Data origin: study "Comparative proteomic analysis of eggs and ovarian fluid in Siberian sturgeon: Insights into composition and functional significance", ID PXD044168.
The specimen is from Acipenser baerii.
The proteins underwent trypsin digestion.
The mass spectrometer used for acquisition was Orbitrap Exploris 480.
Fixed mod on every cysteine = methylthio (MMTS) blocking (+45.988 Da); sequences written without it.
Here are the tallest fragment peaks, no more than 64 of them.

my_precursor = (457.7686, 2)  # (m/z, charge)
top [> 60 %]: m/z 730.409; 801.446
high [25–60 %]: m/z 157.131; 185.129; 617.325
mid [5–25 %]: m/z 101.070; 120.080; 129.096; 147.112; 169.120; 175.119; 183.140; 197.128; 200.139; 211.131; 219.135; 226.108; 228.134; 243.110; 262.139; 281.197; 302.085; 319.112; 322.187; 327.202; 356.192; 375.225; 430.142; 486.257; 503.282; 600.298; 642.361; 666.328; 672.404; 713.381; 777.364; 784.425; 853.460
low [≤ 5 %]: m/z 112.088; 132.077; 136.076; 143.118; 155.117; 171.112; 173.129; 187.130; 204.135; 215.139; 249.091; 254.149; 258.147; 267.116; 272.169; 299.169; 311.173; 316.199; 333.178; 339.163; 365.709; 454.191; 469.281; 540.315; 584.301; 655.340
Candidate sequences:
1) IAINQLDK (99%)
Mods: none; Monoisotopic mass: 913.5233 Da; Bonds covered: 7 of 7; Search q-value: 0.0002; Observed mass: 913.523 Da
Peak identities: y1 = 147.112, y2 = 262.139, y3 = 375.225, y4 = 503.282, y5 = 617.325, y6 = 730.409, y6²⁺ = 365.709, y7 = 801.446, b2 = 185.129, b5 = 540.315, y4-NH3 = 486.257, y5-NH3 = 600.298, y6-NH3 = 713.381, y7-NH3 = 784.425, a2 = 157.131, internal IN-CO = 200.139, internal IN = 228.134, internal NQ = 243.110, internal AIN = 299.169, internal INQ = 356.192, Q immonium = 101.070